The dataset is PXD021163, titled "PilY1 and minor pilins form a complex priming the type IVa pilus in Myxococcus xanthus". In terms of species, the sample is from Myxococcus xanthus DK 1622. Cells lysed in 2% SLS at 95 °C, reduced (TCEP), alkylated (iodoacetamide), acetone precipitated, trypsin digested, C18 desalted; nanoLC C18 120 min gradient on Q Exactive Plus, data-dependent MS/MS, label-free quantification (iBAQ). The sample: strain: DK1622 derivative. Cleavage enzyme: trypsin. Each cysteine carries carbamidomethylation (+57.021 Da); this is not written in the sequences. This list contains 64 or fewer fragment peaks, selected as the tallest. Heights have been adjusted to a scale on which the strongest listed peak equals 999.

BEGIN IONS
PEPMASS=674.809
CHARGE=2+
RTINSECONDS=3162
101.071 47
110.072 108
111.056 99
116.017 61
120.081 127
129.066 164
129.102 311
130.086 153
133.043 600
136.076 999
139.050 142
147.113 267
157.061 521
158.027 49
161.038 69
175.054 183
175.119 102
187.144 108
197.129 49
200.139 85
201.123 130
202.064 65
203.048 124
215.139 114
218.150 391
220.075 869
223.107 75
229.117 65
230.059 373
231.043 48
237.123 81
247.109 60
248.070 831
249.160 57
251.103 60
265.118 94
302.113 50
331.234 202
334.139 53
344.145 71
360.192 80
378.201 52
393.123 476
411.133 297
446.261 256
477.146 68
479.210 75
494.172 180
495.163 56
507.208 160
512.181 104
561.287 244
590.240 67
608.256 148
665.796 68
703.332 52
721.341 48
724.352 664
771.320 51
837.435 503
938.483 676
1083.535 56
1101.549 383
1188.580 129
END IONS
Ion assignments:
147.113 → y1
218.150 → y2
331.234 → y3
446.261 → y4
561.287 → y5
724.352 → y6
837.435 → y7
938.483 → y8
1101.549 → y9
1188.580 → y10
248.070 → b2
411.133 → b3
512.181 → b4
129.102 → y1-18
130.086 → y1-17
200.139 → y2-18
201.123 → y2-17
1083.535 → y9-18
230.059 → b2-18
393.123 → b3-18
494.172 → b4-18
133.043 → a1
220.075 → a2
665.796 → p-18^2
187.144 → int TL-28
197.129 → int TL-18
215.139 → int TL
223.107 → int SY-28
229.117 → int DI
237.123 → int YT-28
247.109 → int YT-18
251.103 → int SY
265.118 → int YT
344.145 → int DDI
360.192 → int YTL-18
378.201 → int YTL
507.208 → int LYDD
136.076 → Imm-Y
Leading candidate: CSYTLYDDIAK
Confidence: 99%
Next best: none found
Elemental formula: C59H89N13O21S
Intensity explained: 80%
Cleavages seen: 10 of 10
Organism: Myxococcus xanthus
Precursor neutral mass: 1347.603 Da
Order not shown by the fragments: none